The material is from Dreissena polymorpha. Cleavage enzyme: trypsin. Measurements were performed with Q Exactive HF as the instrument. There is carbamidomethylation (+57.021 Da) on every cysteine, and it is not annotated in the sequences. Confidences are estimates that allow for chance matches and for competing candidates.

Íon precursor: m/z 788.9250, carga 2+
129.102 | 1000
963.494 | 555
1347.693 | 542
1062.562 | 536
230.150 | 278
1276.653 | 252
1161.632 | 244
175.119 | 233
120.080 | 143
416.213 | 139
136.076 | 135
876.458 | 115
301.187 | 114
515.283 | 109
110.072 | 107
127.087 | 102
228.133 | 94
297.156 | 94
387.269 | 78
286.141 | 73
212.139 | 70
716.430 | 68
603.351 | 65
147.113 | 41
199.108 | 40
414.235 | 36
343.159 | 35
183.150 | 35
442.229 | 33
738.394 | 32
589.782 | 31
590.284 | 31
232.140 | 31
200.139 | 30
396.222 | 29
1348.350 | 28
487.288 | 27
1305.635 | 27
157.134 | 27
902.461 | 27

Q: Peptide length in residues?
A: 14 amino acid residues.

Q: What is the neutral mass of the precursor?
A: By the relation M = (m/z − 1.00728) × 2, M is 1575.835 Da.

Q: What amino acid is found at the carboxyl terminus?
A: Arginine, R.

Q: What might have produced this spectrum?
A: TKADVVSCLSEIVR - 0.99

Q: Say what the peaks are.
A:
mz,ion
963.49,y8
1347.69,y12
1062.56,y9
230.15,b2
1276.65,y11
1161.63,y10
175.12,y1
416.21,b4
876.46,y7
301.19,b3
515.28,b5
387.27,y3
286.14,internal ADV
212.14,b2-H2O
716.43,y6
603.35,y5
414.24,internal KADV
738.39,y13^2+
200.14,internal KA
487.29,a5

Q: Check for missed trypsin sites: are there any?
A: 1 in total, after K2.

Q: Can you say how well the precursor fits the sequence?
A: The calculated m/z comes out at 788.9218, for an error of +4.1 ppm.